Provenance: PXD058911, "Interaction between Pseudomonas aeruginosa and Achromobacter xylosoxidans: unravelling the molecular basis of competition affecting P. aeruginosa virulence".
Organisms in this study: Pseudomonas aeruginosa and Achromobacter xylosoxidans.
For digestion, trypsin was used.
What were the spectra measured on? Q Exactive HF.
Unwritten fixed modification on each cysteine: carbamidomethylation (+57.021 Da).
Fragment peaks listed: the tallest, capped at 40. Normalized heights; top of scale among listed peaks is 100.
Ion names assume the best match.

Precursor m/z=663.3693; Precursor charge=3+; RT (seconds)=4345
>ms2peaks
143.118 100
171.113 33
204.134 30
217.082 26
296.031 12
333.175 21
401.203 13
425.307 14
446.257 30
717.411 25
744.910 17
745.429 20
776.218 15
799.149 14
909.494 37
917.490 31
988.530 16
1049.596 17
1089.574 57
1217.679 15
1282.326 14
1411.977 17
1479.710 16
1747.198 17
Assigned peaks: 204.134 -> y2, 333.175 -> y3, 446.257 -> y4, 717.411 -> y7, 917.490 -> y9, 988.530 -> y10, 1089.574 -> y11, 1217.679 -> y12, 744.910 -> y15²⁺, 909.494 -> y18²⁺, 171.113 -> b2, 143.118 -> a2, 217.082 -> int(SE), 401.203 -> int(EISA)
Suggested sequence: AVSEISALKTAAESAILEGK
Confidence: 99%
Not ruled out: none
Modified residues: none
Formula: C86H150N22O31
Matched intensity: 74%
Protein match: Pilin (pilA, Q8KQ18)
Neutral mass: 1987.086 Da
Order taken from the database: A1-V2, S3-I5, S6-L8, A12-E13, S14-I16, G19-K20